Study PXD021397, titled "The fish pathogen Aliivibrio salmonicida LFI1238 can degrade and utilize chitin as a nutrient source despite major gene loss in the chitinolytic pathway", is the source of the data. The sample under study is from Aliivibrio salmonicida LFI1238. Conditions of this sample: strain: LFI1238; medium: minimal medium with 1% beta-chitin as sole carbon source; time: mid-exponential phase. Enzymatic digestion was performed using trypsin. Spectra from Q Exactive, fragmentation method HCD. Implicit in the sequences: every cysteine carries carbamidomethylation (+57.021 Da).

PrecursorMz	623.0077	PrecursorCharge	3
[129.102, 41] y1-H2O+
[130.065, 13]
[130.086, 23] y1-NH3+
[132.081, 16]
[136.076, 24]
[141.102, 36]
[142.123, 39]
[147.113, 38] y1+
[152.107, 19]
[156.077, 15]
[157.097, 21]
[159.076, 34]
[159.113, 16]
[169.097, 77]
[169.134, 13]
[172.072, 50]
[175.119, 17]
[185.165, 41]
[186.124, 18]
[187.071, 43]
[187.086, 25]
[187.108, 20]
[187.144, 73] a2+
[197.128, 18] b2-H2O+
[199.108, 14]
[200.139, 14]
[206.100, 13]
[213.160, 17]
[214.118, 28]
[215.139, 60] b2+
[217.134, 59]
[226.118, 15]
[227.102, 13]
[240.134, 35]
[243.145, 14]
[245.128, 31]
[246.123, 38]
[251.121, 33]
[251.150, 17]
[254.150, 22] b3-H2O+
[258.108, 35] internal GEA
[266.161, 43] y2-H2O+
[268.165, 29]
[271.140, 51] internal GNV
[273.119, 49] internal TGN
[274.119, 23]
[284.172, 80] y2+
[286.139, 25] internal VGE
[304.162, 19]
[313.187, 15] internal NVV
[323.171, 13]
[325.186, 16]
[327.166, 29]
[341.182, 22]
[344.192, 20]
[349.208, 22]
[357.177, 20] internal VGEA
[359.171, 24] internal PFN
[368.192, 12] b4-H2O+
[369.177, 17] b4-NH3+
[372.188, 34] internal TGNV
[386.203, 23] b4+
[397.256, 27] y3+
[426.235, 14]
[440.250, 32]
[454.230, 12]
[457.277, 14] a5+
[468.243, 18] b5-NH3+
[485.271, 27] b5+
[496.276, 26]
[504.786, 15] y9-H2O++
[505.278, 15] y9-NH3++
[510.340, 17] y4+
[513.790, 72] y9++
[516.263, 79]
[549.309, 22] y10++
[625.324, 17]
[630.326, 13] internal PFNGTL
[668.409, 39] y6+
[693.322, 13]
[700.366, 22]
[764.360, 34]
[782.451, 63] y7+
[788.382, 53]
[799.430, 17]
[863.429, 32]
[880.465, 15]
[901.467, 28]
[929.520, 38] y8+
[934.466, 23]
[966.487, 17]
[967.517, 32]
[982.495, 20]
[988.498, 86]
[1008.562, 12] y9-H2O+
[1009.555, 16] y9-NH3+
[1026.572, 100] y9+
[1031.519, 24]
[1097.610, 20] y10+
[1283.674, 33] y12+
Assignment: LTGNVVGEAPFNGTLIHK (near certain)
PTMs: none | Formula: C84H135N23O25 | Calculated mass: 1865.9999 Da | Precursor mass error: +0.7 ppm | Intensity explained: 43% | Protein match: Membrane protein (VSAL_I1825, B6ENL7) | Position in protein: 165-182 | Taxon: Aliivibrio salmonicida | Observed mass: 1866.001 Da | Order not fixed by the main ion series: L1-T2, G3-N4, G7-E8, G13-T14
Probable second peptide in the scan: VLPAVAM[Oxidation]LEER (2+), giving y1+ 175.119, b2+ 213.160, y2+ 304.162, y5+ 693.322, y6+ 764.360, y7+ 863.429, y8+ 934.466, y9+ 1031.519